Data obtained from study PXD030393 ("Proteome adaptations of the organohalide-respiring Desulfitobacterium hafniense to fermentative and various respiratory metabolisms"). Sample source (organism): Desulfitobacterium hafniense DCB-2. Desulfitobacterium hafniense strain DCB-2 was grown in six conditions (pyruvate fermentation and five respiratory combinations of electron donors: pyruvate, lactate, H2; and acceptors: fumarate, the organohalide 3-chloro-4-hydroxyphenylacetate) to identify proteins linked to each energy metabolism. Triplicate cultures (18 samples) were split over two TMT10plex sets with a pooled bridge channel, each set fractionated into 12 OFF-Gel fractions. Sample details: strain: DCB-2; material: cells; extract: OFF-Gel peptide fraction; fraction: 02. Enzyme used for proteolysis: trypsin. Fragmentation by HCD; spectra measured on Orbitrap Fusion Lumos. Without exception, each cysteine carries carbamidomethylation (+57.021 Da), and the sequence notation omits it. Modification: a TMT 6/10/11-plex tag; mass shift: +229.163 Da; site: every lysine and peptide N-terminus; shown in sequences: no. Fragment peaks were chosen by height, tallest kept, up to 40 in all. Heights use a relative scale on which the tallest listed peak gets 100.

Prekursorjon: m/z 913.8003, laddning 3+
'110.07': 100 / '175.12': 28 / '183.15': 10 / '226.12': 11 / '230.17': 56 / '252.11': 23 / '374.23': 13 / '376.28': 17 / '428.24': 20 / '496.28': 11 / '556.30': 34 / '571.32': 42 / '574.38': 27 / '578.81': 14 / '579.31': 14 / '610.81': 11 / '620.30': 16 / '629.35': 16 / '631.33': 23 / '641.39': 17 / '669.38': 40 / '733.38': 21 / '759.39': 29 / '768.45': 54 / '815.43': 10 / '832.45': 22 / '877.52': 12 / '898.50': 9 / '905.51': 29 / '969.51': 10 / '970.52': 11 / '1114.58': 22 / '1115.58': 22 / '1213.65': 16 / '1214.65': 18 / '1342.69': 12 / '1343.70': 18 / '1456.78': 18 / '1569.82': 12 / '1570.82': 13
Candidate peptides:
#1 M[+15.9949]DQIVHHNLEVSELVDM[+15.9949]ALER - 0.90
Modifications: oxidation on M1 and oxidation on M17
Molecular formula: C113[13C]4H192N31[15N]O39S2
Calculated mass: 2738.3570 Da
Share of listed intensity explained: 71%
Protein match: Phosphoenolpyruvate carboxykinase (ATP) (pckA, B8FZX0)
Protein positions: 1-21
Protein's organism: Desulfitobacterium hafniense
Neutral mass: 2738.379 Da
Residues whose order the peaks leave open: M1-Q3, H7-N8, L9-E20
Marked peaks: 110.07 is immonium H, 175.12 is y1, 230.17 is whole tag, 428.24 is b2-CH4SO, 556.30 is b3-CH4SO, 571.32 is y5-CH4SO, 610.81 is b8^2, 620.30 is b3, 669.38 is b4-CH4SO, 733.38 is b4, 768.45 is b5-CH4SO, 832.45 is b5, 898.50 is y8-CH4SO, 905.51 is b6-CH4SO, 969.51 is b6, 970.52 is b6 iso1, 1114.58 is y10-CH4SO, 1115.58 is y19-H2O^2, 1213.65 is y11-CH4SO, 1214.65 is y11-CH4SO iso1, 1342.69 is y12-CH4SO, 1343.70 is y12-CH4SO iso1, 1569.82 is y14-CH4SO, 1570.82 is y14-CH4SO iso1